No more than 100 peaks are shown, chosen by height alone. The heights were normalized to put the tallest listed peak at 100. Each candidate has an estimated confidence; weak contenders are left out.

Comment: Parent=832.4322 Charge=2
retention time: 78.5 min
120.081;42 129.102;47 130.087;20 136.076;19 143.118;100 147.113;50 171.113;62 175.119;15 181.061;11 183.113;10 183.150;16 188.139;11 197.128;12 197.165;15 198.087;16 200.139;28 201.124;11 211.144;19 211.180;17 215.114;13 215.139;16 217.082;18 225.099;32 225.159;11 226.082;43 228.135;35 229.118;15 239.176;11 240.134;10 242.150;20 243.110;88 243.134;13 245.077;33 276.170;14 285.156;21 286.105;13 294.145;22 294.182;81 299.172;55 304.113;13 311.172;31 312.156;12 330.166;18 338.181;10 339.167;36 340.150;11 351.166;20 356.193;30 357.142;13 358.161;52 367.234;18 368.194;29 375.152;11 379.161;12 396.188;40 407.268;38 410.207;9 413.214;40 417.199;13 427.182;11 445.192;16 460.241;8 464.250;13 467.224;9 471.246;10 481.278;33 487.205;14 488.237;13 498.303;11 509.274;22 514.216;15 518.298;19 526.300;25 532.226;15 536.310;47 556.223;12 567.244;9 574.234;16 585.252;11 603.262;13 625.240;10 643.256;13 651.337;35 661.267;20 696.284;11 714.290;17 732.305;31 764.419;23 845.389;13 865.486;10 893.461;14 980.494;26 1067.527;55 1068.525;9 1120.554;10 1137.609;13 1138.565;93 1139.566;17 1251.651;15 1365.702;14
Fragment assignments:
147.113,y1 +K
294.182,y2 +F
407.268,y3 +I
536.310,y4 +E
651.337,y5 +D
764.419,y6 +L
893.461,y7 +E
980.494,y8 +S
1067.527,y9 +S
1138.565,y10 +A
1251.651,y11 +I
1365.702,y12 +N
171.113,b2 +GL
299.172,b3 +Q
413.214,b4 +N
526.300,b5 +I
129.102,y1-H2O
130.087,y1-NH3
276.170,y2-H2O
518.298,y4-H2O
1120.554,y10-H2O
396.188,b4-NH3
509.274,b5-NH3
143.118,a2
498.303,a5
286.105,int(SSE-H2O)
304.113,int(SSE)
312.156,int(SEL-H2O)
330.166,int(SEL)
340.150,int(ELD-H2O)
356.193,int(LQN)
358.161,int(ELD)
375.152,int(ASSE)
417.199,int(SSEL)
445.192,int(SELD)
471.246,int(LDEI)
487.205,int(ELDE)
120.081,imm(F)
1068.525,y9 isotope
1139.566,y10 isotope
Peptide matches:
- GLQNIASSELDEIFK: very high
Precursor mass error: +2.0 ppm
Matched intensity: 53%
Bond coverage: 13 of 14
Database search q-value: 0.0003
Protein's organism: Treponema denticola
Observed mass: 1662.850 Da
Order not fixed by the main ion series: G1-L2

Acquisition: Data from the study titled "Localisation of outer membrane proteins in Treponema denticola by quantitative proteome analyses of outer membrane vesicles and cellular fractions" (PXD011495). Sample origin: Treponema denticola ATCC 35405. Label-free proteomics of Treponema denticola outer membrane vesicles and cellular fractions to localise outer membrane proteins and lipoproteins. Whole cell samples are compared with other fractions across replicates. Conditions of this sample: strain: ATCC 35405. The enzyme used for digestion was trypsin. The instrument was Q Exactive, and the fragmentation method was HCD.